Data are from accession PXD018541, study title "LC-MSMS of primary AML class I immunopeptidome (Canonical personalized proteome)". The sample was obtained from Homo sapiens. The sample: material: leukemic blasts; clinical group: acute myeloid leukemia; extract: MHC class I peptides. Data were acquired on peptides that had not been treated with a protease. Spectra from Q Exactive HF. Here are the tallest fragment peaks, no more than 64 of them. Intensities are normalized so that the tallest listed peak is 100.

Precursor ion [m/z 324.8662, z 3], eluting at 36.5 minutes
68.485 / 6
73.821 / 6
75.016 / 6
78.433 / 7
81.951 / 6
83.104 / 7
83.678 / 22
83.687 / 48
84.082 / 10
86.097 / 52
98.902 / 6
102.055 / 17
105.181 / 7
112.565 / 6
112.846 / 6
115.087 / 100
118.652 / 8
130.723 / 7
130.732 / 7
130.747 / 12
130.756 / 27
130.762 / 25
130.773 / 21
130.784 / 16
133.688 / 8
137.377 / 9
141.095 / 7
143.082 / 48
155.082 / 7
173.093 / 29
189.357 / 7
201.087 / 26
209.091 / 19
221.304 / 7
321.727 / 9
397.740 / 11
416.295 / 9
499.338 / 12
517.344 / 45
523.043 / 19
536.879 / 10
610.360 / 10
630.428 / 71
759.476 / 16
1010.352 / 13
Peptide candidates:
  AAAEITRKL	99%
Formula: C42H77N13O13
Theoretical neutral mass: 971.5764 Da
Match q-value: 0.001
Protein: Nucleolar protein 56 (NOP56, O00567)
Protein positions: 431-439
Species: Homo sapiens
Precursor neutral mass: 971.577 Da
Annotation:
68.485 / 6 = ?
73.821 / 6 = ?
75.016 / 6 = ?
78.433 / 7 = ?
81.951 / 6 = ?
83.104 / 7 = ?
83.678 / 22 = ?
83.687 / 48 = ?
84.082 / 10 = immonium K-NH3
86.097 / 52 = immonium L/I
98.902 / 6 = ?
102.055 / 17 = immonium E
105.181 / 7 = ?
112.565 / 6 = ?
112.846 / 6 = ?
115.087 / 100 = a2
118.652 / 8 = ?
130.723 / 7 = ?
130.732 / 7 = ?
130.747 / 12 = ?
130.756 / 27 = ?
130.762 / 25 = ?
130.773 / 21 = ?
130.784 / 16 = ?
133.688 / 8 = ?
137.377 / 9 = ?
141.095 / 7 = ?
143.082 / 48 = b2
155.082 / 7 = ?
173.093 / 29 = int. AE-CO
189.357 / 7 = ?
201.087 / 26 = int. AE
209.091 / 19 = ?
221.304 / 7 = ?
321.727 / 9 = ?
397.740 / 11 = ?
416.295 / 9 = y3
499.338 / 12 = y4-H2O
517.344 / 45 = y4
523.043 / 19 = ?
536.879 / 10 = ?
610.360 / 10 = ?
630.428 / 71 = y5
759.476 / 16 = y6
1010.352 / 13 = ?